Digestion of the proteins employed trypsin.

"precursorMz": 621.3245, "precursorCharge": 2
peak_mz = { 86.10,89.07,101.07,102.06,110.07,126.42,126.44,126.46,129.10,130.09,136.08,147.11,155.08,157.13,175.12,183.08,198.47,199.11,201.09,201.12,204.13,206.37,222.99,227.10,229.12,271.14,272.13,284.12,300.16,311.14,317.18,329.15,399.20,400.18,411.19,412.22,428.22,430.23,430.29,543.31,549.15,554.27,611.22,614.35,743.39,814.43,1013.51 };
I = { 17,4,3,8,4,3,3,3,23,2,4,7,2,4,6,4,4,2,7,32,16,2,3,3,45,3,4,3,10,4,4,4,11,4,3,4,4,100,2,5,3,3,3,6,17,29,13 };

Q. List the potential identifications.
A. {"VEAQAEAIPEGK": "99%"}

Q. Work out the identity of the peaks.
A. 430.23 -> y4; 229.12 -> b2; 201.12 -> a2; 814.43 -> y8; 129.10 -> y1-H2O; 86.10 -> immonium L/I; 743.39 -> y7; 204.13 -> y2; 300.16 -> b3; 102.06 -> immonium E; 201.09 -> int EA; 147.11 -> y1; 614.35 -> y6; 543.31 -> y5; 183.08 -> int EA-H2O; 272.13 -> int AEA; 412.22 -> y4-H2O; 400.18 -> int EAQA; 428.22 -> b4; 101.07 -> immonium Q; 411.19 -> b4-NH3; 227.10 -> int PE; 284.12 -> int PEG; 271.14 -> int AQA; 130.09 -> y1-NH3; 199.11 -> int PE-CO

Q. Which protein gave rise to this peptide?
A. Mitochondrial intermembrane space import and assembly protein 40 (SMACR_05634, A0A8S8ZMG5), residues 138 to 149.

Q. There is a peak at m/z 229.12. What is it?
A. The identity of the m/z 229.12 peak is b2: the first 2 residues (VE), charge 1+.

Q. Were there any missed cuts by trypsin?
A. No.

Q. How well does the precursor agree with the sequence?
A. That is an error of +3.6 ppm, since the calculated m/z is 621.3222.